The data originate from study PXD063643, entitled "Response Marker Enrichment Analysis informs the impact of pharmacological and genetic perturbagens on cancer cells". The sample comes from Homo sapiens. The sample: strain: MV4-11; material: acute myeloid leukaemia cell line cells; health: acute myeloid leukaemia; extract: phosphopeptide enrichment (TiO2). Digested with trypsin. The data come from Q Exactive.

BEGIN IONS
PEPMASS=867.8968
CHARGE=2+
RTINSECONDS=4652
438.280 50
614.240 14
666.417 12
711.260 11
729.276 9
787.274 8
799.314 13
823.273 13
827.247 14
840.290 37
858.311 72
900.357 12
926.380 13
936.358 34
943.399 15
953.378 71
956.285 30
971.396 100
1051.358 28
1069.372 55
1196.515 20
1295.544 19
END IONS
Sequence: FFS(ph)RNS(ph)GLILHQR
Confidence in the match: low
Peak labels: 666.417 -> y5 | 971.396 -> b8-H3PO4 | 1069.372 -> b8 | 1295.544 -> b10